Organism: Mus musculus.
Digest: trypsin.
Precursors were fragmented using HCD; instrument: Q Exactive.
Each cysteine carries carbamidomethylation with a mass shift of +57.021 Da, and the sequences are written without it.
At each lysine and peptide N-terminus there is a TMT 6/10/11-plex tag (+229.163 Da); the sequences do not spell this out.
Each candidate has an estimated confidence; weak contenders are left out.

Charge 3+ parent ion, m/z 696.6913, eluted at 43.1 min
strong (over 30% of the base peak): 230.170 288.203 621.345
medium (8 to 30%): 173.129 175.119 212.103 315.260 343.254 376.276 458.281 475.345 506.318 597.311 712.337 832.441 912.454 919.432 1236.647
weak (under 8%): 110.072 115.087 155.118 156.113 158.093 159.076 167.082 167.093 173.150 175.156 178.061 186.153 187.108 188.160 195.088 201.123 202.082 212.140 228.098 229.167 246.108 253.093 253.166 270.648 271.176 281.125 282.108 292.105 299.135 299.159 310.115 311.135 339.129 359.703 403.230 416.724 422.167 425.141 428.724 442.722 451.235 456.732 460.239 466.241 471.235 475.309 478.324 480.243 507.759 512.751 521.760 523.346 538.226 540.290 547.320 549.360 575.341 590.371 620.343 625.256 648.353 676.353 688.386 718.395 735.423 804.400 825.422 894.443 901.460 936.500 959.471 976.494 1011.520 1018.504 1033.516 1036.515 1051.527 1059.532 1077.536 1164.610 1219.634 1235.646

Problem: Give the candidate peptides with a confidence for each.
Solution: LYDPNSGTVSLDGHDIR (0.99)

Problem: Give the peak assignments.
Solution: 175.119 = y1+; 288.203 = y2+; 403.230 = y3+; 540.290 = y4+; 270.648 = y4++; 597.311 = y5+; 299.159 = y5++; 712.337 = y6+; 825.422 = y7+; 912.454 = y8+; 456.732 = y8++; 1011.520 = y9+; 343.254 = b1+; 506.318 = b2+; 621.345 = b3+; 718.395 = b4+; 832.441 = b5+; 976.494 = b7+; 1077.536 = b8+; 158.093 = y1-NH3+; 271.176 = y2-NH3+; 894.443 = y8-H2O+; 901.460 = b6-H2O+; 959.471 = b7-NH3+; 1059.532 = b8-H2O+; 315.260 = a1+; 478.324 = a2+; 159.076 = internal GT; 167.093 = internal GH-CO; 173.129 = internal TV-CO; 187.108 = internal VS; 195.088 = internal GH; 201.123 = internal TV; 202.082 = internal NS; 212.103 = internal PN; 228.098 = internal SGT-H2O; 246.108 = internal SGT; 253.093 = internal HD; 281.125 = internal PNS-H2O; 299.135 = internal PNS; 310.115 = internal DGH; 425.141 = internal DGHD; 110.072 = immonium H; 230.170 = intact tag